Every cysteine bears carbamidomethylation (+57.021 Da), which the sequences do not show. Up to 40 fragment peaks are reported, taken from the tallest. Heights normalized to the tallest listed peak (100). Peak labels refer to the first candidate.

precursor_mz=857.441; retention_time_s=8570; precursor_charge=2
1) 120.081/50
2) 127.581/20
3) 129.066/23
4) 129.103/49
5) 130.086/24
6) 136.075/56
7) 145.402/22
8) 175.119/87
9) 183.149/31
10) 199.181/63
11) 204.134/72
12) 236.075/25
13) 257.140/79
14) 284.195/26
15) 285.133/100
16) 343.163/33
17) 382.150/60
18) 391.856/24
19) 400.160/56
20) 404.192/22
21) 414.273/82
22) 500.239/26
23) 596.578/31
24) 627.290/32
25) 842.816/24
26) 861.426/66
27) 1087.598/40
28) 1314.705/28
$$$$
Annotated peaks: 175.119 -> y1, 404.192 -> y3, 861.426 -> y8, 1087.598 -> y10, 1314.705 -> y12, 285.133 -> b2, 400.160 -> b3, 627.290 -> b5, 500.239 -> y4-NH3, 382.150 -> b3-H2O, 257.140 -> a2, 284.195 -> int LIG, 343.163 -> int DVQ, 120.081 -> immonium F
Proposed peptides:
1. HFDVQLIGGMVLNDR [probable]
Mods: none
Chemical formula: C75H120N22O22S
Monoisotopic mass: 1712.8668 Da
Intensity explained: 56%
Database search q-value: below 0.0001

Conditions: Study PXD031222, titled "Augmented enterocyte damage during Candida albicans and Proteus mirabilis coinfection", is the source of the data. Species in the dataset: Candida albicans and Proteus mirabilis HI4320. The sample: strain: HI4320; medium: KBM cell culture medium; treatment: none (unconditioned medium); time: 5 h. Proteolysis was carried out with trypsin. Spectra were acquired on Q Exactive HF.